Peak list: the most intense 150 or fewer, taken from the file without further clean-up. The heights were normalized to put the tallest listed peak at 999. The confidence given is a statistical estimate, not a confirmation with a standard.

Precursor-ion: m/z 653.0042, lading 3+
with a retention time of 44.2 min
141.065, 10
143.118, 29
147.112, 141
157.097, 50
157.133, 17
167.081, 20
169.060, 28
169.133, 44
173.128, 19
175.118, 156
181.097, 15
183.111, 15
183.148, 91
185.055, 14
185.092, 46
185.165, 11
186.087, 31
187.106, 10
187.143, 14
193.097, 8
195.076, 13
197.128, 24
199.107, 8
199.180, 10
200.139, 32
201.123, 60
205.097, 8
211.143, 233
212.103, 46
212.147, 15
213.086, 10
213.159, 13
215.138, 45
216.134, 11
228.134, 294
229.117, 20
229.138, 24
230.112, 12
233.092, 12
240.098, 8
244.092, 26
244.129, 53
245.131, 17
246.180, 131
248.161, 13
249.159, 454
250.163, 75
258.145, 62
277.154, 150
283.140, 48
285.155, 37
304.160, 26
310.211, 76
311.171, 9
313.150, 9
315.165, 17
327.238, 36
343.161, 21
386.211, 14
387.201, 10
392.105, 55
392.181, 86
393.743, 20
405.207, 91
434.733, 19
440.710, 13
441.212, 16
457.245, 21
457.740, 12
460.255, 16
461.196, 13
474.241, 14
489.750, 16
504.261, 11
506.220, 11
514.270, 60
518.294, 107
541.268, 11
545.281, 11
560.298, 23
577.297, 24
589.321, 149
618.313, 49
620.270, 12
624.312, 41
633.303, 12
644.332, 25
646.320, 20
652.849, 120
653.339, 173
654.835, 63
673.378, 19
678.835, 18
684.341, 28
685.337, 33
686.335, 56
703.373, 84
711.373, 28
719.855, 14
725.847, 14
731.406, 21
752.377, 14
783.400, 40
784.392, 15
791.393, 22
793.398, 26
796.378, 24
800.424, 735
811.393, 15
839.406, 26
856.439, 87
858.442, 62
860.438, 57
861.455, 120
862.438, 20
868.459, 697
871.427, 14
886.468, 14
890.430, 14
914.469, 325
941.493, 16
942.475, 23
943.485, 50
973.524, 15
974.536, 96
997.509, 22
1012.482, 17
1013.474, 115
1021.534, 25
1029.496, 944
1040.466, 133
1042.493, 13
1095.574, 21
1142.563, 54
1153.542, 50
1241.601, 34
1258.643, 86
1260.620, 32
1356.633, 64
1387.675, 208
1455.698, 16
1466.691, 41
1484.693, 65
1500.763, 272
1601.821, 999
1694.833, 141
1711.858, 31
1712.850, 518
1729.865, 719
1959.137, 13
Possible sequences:
* AK(fo)QTLENERGELANEVK | fairly high
Monoisotopic mass: 1955.9912 Da | Mass error: -0.2 ppm | Matched intensity: 34% | Source protein: Myosin-9 (MYH9, P35579) | Residues: 1218-1234 | Taxon: Homo sapiens | Observed mass: 1955.991 Da | Order not shown by the fragments: N7-E11, A13-E15
Peak assignments:
m/z 147.112: y1
m/z 200.139: a2
m/z 228.134: b2
m/z 229.138: b2 isotope
m/z 246.180: y2
m/z 277.154: b5-17^2+
m/z 343.161: internal-NEV
m/z 457.245: b4
m/z 541.268: b9-17^2+
m/z 560.298: y5
m/z 577.297: y15^3+
m/z 673.378: y6
m/z 685.337: y12-18^2+
m/z 796.378: b7-17
m/z 856.439: y15-18^2+
m/z 943.485: y16^2+
m/z 1241.601: y11-17
m/z 1258.643: y11
m/z 1387.675: y12
m/z 1500.763: y13
m/z 1601.821: y14
m/z 1711.858: y15-18
m/z 1712.850: y15-17
m/z 1729.865: y15

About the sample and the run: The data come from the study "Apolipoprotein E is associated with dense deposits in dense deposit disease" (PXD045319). The biological material was derived from Homo sapiens. The study compares the glomerular proteome of two forms of C3 glomerulopathy, dense deposit disease and C3 glomerulonephritis, to explain why deposits appear dense only in dense deposit disease. Glomeruli were laser-microdissected from kidney biopsies of patient cases and controls and analysed by label-free LC-MS/MS. Sample details: material: laser-microdissected glomeruli (FFPE kidney biopsy); clinical group: dense deposit disease. Protease for the digest: trypsin.